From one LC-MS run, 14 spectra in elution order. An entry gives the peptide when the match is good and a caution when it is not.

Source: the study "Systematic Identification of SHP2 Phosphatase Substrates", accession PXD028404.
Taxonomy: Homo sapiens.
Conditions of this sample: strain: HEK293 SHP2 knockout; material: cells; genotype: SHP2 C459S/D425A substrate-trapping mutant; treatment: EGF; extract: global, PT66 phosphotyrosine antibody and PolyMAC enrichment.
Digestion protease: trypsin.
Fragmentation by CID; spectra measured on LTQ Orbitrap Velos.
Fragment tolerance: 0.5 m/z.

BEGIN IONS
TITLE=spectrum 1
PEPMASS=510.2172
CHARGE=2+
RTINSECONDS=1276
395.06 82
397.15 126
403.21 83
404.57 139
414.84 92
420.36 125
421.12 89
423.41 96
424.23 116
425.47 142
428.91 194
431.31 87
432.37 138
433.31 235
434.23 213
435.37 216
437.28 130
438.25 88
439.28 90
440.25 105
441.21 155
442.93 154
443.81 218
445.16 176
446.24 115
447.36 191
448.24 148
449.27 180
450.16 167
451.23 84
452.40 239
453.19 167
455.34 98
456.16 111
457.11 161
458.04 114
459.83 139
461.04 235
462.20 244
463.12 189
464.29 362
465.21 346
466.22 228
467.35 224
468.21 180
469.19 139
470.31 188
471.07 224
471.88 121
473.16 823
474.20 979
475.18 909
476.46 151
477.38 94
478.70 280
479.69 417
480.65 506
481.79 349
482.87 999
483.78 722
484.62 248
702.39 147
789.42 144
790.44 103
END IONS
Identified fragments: 702.39 [y5] | 789.42 [y6]
Match: NDSNY(+79.97)VVK selected as M+1
ID confidence: 40%
Precursor neutral mass: 1018.420 Da (M+1 peak)

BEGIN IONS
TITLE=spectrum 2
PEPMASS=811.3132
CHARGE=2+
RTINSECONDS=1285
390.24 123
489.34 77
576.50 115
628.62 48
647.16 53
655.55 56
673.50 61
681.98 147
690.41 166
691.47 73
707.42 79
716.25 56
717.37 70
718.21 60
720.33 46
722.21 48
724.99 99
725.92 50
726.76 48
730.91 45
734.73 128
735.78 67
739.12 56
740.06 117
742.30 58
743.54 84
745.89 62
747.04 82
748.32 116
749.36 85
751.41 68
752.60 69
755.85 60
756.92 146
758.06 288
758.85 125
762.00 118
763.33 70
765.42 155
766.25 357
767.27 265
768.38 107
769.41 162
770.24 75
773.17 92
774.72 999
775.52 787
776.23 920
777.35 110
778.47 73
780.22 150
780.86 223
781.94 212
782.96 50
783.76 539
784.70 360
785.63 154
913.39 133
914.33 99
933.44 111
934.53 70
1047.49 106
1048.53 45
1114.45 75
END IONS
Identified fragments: 390.24 [y3] | 489.34 [y4] | 576.50 [y5] | 681.98 [y11^2] | 690.41 [y6] | 691.47 [y6 iso1] | 913.39 [b7-H2O] | 933.44 [y7] | 934.53 [y7 iso1] | 1047.49 [y8] | 1048.53 [y8 iso1] | 1114.45 [b9-H2O]
Match: EEADENY(+79.97)NSVNTR selected as M+1
ID confidence: 90%
Mods: phosphorylation on Y7 | Bonds covered: 7 of 12 | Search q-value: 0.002 | Precursor neutral mass: 1620.612 Da (M+1 peak)

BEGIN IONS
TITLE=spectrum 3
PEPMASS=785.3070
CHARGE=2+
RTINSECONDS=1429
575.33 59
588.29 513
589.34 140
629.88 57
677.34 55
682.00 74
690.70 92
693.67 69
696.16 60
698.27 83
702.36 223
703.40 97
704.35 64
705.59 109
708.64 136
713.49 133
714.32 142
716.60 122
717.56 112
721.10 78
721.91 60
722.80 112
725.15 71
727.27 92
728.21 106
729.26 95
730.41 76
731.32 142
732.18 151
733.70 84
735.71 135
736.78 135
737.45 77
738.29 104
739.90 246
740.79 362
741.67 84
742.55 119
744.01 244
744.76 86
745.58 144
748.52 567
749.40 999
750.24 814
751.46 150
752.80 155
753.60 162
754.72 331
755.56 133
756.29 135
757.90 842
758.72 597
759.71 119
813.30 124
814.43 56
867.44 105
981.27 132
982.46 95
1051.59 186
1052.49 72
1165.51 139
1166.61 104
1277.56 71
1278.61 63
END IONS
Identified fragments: 575.33 [b5] | 588.29 [y4] | 589.34 [y4 iso1] | 702.36 [y5] | 703.40 [y5 iso1] | 738.29 [b6] | 867.44 [b7] | 981.27 [b8] | 982.46 [b8 iso1] | 1051.59 [y8] | 1052.49 [y8 iso1] | 1165.51 [y9] | 1166.61 [y9 iso1]
Match: M(+15.99)QQNGYENPTY(+79.97)K selected as M+1
ID confidence: 60%
Precursor neutral mass: 1568.599 Da (M+1 peak)

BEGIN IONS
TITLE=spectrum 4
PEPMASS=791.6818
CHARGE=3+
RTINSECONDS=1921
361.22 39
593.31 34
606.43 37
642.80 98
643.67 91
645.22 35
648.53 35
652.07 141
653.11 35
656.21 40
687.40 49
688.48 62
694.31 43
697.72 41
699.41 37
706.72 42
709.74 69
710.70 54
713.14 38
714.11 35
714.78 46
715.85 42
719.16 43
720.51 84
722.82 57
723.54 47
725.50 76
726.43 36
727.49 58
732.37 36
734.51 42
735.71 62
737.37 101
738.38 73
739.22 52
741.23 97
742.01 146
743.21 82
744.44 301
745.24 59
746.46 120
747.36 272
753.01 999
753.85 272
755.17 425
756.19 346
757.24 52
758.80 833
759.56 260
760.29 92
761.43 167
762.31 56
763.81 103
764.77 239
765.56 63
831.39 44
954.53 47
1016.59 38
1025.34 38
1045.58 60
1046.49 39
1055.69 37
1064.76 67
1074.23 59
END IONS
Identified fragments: 361.22 [y3] | 642.80 [y10-H2O^2] | 652.07 [y10^2] | 753.01 [y12^2] | 758.80 [parent-H3PO4^3] | 831.39 [y6] | 1045.58 [y8] | 1046.49 [y8 iso1]
Match: KPS(+79.97)TSSVTSDEKVDY(+79.97)VQVDK selected as M+1
ID confidence: 20%
Other possibilities: KPSTSSVTS(+79.97)DEKVDY(+79.97)VQVDK selected as M+1 - 20%; KPSTS(+79.97)SVTSDEKVDY(+79.97)VQVDK selected as M+1 - 15%; KPSTSSVT(+79.97)SDEKVDY(+79.97)VQVDK selected as M+1 - 15%
Precursor neutral mass: 2372.024 Da (M+1 peak)

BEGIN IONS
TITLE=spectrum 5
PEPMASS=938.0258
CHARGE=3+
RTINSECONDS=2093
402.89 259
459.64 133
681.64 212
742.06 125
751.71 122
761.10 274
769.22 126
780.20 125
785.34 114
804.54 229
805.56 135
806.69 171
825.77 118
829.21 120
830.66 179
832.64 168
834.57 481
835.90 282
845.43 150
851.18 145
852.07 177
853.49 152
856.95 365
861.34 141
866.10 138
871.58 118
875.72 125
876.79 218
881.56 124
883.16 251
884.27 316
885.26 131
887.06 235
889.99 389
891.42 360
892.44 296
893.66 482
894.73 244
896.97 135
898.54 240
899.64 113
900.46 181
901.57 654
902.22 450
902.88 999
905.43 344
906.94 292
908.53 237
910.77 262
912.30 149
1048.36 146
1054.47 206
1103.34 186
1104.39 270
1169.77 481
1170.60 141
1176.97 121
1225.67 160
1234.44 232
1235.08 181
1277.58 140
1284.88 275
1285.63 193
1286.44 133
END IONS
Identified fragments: 402.89 [y6^2] | 761.10 [y12^2] | 804.54 [y6] | 805.56 [y6 iso1] | 834.57 [y13^2] | 856.95 [y20^3] | 900.46 [y7-NH3 or y21^3] | 1169.77 [y18^2] | 1234.44 [y19^2] | 1284.88 [y20^2]
Match: NETEDQ(+0.98)Y(+79.97)ALM(+15.99)EDEDDLPHHEER
ID confidence: 25%
Other possibilities: NETEDQY(+79.97)ALM(+15.99)EDEDDLPHHEER selected as M+1 - 20%; N(+0.98)ETEDQY(+79.97)ALM(+15.99)EDEDDLPHHEER - 5%
Precursor neutral mass: 2811.056 Da

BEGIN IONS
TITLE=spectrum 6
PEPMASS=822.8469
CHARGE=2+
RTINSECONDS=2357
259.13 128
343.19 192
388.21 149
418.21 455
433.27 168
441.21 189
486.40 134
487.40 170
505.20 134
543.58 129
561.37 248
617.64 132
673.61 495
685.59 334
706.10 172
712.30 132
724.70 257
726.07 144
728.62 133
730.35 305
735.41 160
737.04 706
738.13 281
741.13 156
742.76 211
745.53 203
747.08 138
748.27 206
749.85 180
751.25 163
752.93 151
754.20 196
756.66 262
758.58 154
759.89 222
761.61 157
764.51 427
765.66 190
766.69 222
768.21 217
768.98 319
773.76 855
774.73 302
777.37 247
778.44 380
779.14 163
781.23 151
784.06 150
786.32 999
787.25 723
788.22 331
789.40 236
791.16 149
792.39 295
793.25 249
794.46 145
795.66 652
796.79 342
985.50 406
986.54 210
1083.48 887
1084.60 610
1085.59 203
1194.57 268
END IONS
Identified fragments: 343.19 [y3-H3PO4] | 433.27 [b4] | 441.21 [y3] | 561.37 [b5] | 685.59 [y5] | 773.76 [parent-H3PO4^2] | 985.50 [y9-H3PO4] | 1083.48 [y9] | 1084.60 [y9 iso1] | 1194.57 [y10-NH3]
Match: FGVEQPEGDEDLT(+79.97)K selected as M+1
ID confidence: 55%
Precursor neutral mass: 1643.679 Da (M+1 peak)

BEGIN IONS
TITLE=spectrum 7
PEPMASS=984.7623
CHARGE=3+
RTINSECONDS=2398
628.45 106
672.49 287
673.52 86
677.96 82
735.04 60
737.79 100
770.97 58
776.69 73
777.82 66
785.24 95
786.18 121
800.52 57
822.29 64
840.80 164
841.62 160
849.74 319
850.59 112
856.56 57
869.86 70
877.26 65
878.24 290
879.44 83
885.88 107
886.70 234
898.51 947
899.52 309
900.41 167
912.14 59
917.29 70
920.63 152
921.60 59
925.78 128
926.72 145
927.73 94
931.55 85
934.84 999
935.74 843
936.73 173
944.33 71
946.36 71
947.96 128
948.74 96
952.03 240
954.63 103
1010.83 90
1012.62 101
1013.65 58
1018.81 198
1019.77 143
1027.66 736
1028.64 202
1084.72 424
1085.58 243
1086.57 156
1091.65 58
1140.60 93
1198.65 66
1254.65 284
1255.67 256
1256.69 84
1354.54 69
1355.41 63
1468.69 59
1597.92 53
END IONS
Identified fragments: 672.49 [y6] | 673.52 [y6 iso1] | 677.96 [b11^2] | 735.04 [b12^2] | 776.69 [b13-H2O^2] | 849.74 [b14^2] | 878.24 [b15^2] | 898.51 [y8] | 925.78 [b16-H2O^2] | 934.84 [b16^2] | 1012.62 [b9] | 1013.65 [b9 iso1] | 1084.72 [y10] | 1085.58 [y10 iso1] | 1140.60 [b20^2] | 1254.65 [y12] | 1468.69 [b12] | 1597.92 [y15]
Match: GPPDHEEHLY(+79.97)VNTQGLDAPEPEDSPK selected as M+1
ID confidence: 85%
Mods: phosphorylation on Y10 | Bonds covered: 8 of 25 | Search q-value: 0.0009 | Precursor neutral mass: 2951.265 Da (M+1 peak)

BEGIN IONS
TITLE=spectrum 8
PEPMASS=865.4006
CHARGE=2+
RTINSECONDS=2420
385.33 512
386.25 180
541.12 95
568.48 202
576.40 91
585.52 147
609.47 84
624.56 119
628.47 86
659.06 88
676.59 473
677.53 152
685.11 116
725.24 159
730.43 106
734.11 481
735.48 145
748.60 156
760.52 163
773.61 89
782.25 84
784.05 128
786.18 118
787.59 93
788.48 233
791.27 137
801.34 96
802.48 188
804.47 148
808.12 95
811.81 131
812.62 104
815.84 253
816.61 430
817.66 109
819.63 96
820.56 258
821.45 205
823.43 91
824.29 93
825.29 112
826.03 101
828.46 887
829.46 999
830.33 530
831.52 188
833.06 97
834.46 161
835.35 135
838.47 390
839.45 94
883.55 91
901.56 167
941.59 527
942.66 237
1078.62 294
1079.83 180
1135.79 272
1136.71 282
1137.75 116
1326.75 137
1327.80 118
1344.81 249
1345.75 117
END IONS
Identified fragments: 385.33 [y3] | 386.25 [y3 iso1] | 568.48 [y5-NH3 or y9^2] | 576.40 [b5-H2O] | 585.52 [y5] | 676.59 [y11^2] | 734.11 [y12^2] | 788.48 [b7] | 828.46 [y6] | 883.55 [b8-H2O] | 901.56 [b8] | 941.59 [y7] | 942.66 [y7 iso1] | 1078.62 [y8] | 1135.79 [y9] | 1326.75 [b11-H2O] | 1327.80 [b11-H2O iso1] | 1344.81 [b11] | 1345.75 [b11 iso1]
Match: YVDSEGHLY(+79.97)TVPIR selected as M+1
ID confidence: 95%
Mods: phosphorylation on Y9 | Bonds covered: 8 of 13 | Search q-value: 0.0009 | Precursor neutral mass: 1728.787 Da (M+1 peak)

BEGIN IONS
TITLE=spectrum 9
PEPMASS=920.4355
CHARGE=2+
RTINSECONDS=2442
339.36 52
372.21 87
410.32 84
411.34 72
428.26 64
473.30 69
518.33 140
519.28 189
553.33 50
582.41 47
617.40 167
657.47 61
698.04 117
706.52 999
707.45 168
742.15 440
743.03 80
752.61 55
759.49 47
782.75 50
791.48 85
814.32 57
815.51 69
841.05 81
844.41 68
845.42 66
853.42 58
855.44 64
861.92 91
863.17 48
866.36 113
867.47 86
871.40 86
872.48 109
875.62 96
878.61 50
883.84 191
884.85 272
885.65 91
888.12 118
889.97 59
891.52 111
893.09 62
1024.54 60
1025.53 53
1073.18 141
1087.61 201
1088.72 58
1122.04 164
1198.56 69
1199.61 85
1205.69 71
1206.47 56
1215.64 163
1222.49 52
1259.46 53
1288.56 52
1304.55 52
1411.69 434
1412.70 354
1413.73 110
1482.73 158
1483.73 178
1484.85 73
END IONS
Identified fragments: 339.36 [b3-H2O] | 372.21 [y3-NH3] | 410.32 [b4-H2O] | 428.26 [b4] | 518.33 [y4] | 617.40 [y5] | 706.52 [y11^2] | 742.15 [y12^2] | 791.48 [y13^2] | 844.41 [y7] | 1087.61 [y8] | 1088.72 [y8 iso1] | 1198.56 [y9-NH3] | 1205.69 [b10-NH3] | 1215.64 [y9] | 1222.49 [b10] | 1411.69 [y11] | 1412.70 [y11 iso1] | 1482.73 [y12] | 1483.73 [y12 iso1]
Match: QEVAPVQY(+79.97)NIVEQNK selected as M+1
ID confidence: 99%
Mods: phosphorylation on Y8 | Bonds covered: 8 of 14 | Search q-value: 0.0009 | Precursor neutral mass: 1838.856 Da (M+1 peak)

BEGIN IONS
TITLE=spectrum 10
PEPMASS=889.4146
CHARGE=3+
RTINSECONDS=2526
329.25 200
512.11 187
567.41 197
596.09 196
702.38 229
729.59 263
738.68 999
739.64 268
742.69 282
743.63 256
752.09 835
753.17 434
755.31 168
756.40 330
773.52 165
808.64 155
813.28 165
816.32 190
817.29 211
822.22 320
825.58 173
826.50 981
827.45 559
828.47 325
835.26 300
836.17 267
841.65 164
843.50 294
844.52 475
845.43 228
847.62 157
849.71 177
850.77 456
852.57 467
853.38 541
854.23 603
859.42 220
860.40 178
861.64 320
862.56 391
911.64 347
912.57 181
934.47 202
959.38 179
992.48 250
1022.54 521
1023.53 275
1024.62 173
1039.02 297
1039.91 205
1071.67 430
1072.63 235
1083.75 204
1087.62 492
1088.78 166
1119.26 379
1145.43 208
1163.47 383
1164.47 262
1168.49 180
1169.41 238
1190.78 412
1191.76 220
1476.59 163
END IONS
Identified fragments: 512.11 [y10^2] | 567.41 [b6-H3PO4] | 596.09 [y12^2] | 729.59 [y7 or b14-H2O^2] | 738.68 [b14^2] | 752.09 [y15^2] | 773.52 [b16-H3PO4^2] | 816.32 [y16^2] | 822.22 [b17-H3PO4^2 or b16^2] | 826.50 [y8] | 827.45 [y8 iso1] | 911.64 [b18-H2O^2] | 934.47 [b9] | 1022.54 [y10] | 1023.53 [y10 iso1] | 1145.43 [b11-H2O] | 1163.47 [b11] | 1164.47 [b11 iso1] | 1190.78 [y12] | 1191.76 [y12 iso1]
Match: TPTPST(+79.97)PGDTQPNTPAPVPPAEDGIK selected as M+1
ID confidence: 25%
Other possibilities: TPT(+79.97)PSTPGDTQPNTPAPVPPAEDGIK selected as M+1 - 20%; TPTPS(+79.97)TPGDTQPNTPAPVPPAEDGIK selected as M+1 - 15%; T(+79.97)PTPSTPGDTQPNTPAPVPPAEDGIK selected as M+1 - 15%
Precursor neutral mass: 2665.222 Da (M+1 peak)

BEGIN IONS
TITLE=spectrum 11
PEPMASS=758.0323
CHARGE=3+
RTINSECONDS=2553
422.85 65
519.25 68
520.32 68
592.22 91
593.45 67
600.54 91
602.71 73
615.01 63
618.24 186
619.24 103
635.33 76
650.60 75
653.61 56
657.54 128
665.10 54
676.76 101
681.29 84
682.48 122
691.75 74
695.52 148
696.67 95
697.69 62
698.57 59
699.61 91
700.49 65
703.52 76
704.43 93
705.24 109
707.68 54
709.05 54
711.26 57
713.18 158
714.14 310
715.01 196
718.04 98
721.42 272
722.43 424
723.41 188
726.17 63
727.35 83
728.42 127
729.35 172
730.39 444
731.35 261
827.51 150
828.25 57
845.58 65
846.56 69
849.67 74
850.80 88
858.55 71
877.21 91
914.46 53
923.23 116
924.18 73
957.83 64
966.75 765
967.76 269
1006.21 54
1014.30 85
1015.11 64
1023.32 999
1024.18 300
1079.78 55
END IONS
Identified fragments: 519.25 [y4] | 592.22 [b10^2] | 618.24 [y5] | 682.48 [y16^3] | 714.14 [b11^2] | 728.42 [y6-H2O] | 729.35 [y6-NH3] | 827.51 [b13^2 or y7-H2O] | 845.58 [y7] | 858.55 [y13^2] | 877.21 [b14^2] | 923.23 [y14^2] | 966.75 [y15^2] | 1023.32 [y16^2] | 1079.78 [y17^2]
Match: LLLSEEQRVDY(+79.97)VQVDEQK selected as M+1
ID confidence: 65%
Other possibilities: LLLSEEQRVDY(+79.97)VQVDEQ(+0.98)K - 15%; LLLSEEQRVDY(+79.97)VQ(+0.98)VDEQK - 10%
Precursor neutral mass: 2271.075 Da (M+1 peak)

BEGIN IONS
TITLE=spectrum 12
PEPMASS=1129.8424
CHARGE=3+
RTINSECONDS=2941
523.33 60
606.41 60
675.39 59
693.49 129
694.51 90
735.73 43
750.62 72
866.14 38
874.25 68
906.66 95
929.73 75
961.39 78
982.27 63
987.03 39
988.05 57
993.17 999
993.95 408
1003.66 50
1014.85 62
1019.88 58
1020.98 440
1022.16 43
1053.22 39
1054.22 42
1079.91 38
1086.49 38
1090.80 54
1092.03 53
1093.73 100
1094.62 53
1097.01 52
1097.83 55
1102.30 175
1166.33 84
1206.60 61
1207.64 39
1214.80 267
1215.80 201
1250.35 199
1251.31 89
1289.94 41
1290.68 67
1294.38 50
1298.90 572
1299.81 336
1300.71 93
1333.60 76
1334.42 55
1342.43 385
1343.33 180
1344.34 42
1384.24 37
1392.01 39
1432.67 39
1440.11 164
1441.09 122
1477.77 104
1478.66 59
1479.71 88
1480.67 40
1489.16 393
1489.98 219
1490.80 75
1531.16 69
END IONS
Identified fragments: 523.33 [y5] | 606.41 [b6-H3PO4] | 693.49 [b7-H3PO4] | 906.66 [b17-H3PO4^2] | 993.17 [y27^3] | 1086.49 [b11-H3PO4] | 1102.30 [y19^2] | 1166.33 [y20^2] | 1206.60 [y10] | 1207.64 [y10 iso1] | 1214.80 [y21^2] | 1250.35 [y22^2] | 1298.90 [y23^2] | 1342.43 [y24^2] | 1432.67 [b25^2] | 1440.11 [y26^2] | 1477.77 [y13] | 1478.66 [y13 iso1] | 1479.71 [y27-H2O^2] | 1489.16 [y27^2]
Match: TQT(+79.97)PPVSPAPQPTEERLPSSPVY(+79.97)EDAASFK selected as M+1
ID confidence: 55%
Other possibilities: T(+79.97)QTPPVSPAPQPTEERLPSSPVY(+79.97)EDAASFK selected as M+1 - 40%
Precursor neutral mass: 3386.505 Da (M+1 peak)

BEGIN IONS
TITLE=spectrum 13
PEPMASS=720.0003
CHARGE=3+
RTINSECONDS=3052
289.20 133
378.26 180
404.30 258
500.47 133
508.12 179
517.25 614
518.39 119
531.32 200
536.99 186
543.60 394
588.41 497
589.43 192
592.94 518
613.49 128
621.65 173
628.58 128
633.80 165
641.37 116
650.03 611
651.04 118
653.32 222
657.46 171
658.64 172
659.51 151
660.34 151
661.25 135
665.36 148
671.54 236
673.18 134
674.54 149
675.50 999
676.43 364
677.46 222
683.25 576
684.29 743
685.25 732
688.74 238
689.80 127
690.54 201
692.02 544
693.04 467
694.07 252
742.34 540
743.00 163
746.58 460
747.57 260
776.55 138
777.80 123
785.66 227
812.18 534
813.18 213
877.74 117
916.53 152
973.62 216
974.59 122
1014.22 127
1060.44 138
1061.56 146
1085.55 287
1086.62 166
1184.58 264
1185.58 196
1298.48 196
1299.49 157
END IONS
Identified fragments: 289.20 [y2] | 404.30 [y3] | 517.25 [y4] | 518.39 [y4 iso1] | 536.99 [y11^2] | 588.41 [y5] | 589.43 [y5 iso1] | 592.94 [b10^2] | 621.65 [b11^2] | 650.03 [b12^2] | 657.46 [y6-H2O] | 675.50 [y6] | 676.43 [y6 iso1] | 746.58 [y7] | 747.57 [y7 iso1] | 776.55 [b15-H2O^2] | 785.66 [b15^2] | 812.18 [b16-H2O^2] | 877.74 [b17^2] | 916.53 [y9] | 973.62 [y10] | 974.59 [y10 iso1] | 1085.55 [b9] | 1086.62 [b9 iso1] | 1184.58 [b10] | 1185.58 [b10 iso1] | 1298.48 [b12] | 1299.49 [b12 iso1]
Match: TVTY(+79.97)EDPQAVGGLASALDNR selected as M+1
ID confidence: 80%
Other possibilities: T(+79.97)VTYEDPQAVGGLASALDNR selected as M+1 - 10%; TVT(+79.97)YEDPQAVGGLASALDNR selected as M+1 - 5%
Precursor neutral mass: 2156.979 Da (M+1 peak)

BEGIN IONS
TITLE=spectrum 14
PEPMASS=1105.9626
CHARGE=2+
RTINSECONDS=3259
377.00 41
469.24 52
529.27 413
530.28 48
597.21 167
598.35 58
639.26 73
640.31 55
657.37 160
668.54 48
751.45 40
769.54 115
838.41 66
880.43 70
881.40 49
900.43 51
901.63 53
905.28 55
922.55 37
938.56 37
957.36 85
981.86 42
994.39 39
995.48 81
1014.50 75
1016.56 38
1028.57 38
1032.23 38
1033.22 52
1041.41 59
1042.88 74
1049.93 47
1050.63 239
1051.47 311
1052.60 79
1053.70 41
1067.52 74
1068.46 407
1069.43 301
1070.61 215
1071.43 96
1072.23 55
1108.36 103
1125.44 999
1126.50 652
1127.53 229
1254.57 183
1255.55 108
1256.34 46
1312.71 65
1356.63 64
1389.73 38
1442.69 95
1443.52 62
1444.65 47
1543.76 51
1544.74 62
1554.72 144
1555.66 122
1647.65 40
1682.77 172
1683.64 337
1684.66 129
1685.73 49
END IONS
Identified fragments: 529.27 [y5] | 530.28 [y5 iso1] | 639.26 [y6-H2O] | 657.37 [y6] | 668.54 [b5] | 751.45 [b6-H2O] | 769.54 [b6] | 838.41 [b7-H2O] | 900.43 [y7] | 957.36 [b8] | 1028.57 [y8] | 1068.46 [b9-H2O] | 1069.43 [b9-H2O iso1] | 1108.36 [y9-NH3] | 1125.44 [y9] | 1126.50 [y9 iso1] | 1254.57 [y10] | 1255.55 [y10 iso1] | 1442.69 [y12] | 1443.52 [y12 iso1] | 1543.76 [y13] | 1554.72 [b12] | 1555.66 [b12 iso1] | 1682.77 [b13]
Match: LEDYFTSTEPQY(+79.97)QPGENL
ID confidence: 90%
Mods: phosphorylation on Y12 | Bonds covered: 8 of 17 | Precursor neutral mass: 2209.911 Da